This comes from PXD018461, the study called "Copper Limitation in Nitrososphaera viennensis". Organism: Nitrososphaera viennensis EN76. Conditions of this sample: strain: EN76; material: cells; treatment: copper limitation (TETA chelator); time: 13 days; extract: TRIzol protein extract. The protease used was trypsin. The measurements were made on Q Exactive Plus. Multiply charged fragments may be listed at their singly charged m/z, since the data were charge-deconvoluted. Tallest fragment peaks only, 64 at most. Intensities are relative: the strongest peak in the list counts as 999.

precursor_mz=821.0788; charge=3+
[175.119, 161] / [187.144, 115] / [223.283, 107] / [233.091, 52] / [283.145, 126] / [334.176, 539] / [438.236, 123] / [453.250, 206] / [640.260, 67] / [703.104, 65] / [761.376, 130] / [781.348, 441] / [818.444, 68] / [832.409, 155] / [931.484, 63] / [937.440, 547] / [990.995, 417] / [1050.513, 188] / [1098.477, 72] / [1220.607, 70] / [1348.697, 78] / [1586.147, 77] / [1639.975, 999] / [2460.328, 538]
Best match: LGYFPNVNHAQAVIGVGNGDYQK - 0.90
Modified residues: none
Chemical formula: C111H165N31O33
Monoisotopic mass: 2460.2186 Da
Protein match: ABC uptake transporter, substrate-binding protein (NVIE_028050, A0A060HUG7)
Measured neutral mass: 2460.215 Da
Order taken from the database: L1-Y3, P5-A10, A12-V13, G15-V16, G17-D20, Y21-K23
Labelled peaks: 937.440 = y9; 334.176 = b3; 781.348 = y7; 990.995 = y19^2; 1050.513 = y10; 438.236 = y3; 1348.697 = y13; 1220.607 = y12